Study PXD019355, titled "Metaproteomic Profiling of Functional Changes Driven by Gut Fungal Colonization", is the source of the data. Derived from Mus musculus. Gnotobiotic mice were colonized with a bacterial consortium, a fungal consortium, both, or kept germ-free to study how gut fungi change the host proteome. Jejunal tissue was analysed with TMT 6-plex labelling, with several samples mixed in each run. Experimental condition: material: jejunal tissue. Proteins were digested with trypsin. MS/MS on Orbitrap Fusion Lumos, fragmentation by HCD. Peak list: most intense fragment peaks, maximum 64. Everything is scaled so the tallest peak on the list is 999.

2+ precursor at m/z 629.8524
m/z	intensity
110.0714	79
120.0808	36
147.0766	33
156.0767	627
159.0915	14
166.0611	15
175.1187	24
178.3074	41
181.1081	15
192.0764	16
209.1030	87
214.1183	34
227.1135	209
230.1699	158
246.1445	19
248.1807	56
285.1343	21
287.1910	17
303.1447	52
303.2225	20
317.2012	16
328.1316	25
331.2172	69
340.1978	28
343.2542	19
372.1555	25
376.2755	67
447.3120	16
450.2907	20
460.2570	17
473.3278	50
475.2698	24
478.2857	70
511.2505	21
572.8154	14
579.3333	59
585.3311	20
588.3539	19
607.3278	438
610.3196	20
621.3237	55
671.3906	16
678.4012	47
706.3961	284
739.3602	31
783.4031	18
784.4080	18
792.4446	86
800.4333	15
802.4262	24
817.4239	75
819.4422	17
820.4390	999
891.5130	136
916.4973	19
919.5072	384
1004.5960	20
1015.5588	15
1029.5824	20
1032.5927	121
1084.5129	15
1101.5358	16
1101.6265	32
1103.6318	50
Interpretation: (+229.16)-TFEVNVLAH
Est. probability: 0.99
Modifications: a TMT 6/10/11-plex tag on the N-terminus | Precursor error: -1.4 ppm | Intensity explained: 80% | Backbone bonds with an ion: 8 of 8 | Source protein: Estradiol 17-beta-dehydrogenase 11 (Hsd17b11, Q9EQ06) | Termini: one end was not made by the enzyme | Residues whose order the peaks leave open: none
Fragment annotation:
820.4390  b5
156.0767  y1
607.3278  b3
919.5072  b6
706.3961  b4
227.1135  y2
230.1699  whole tag
891.5130  a6
1032.5927  b7
209.1030  y2-H2O
792.4446  a5
110.0714  immonium H
478.2857  b2
331.2172  b1
579.3333  a3
1103.6318  b8
678.4012  a4
120.0808  immonium F
214.1183  internal VN
340.1978  y3
802.4262  b5-H2O
450.2907  a2
303.2225  a1
1004.5960  a7
1015.5588  b7-NH3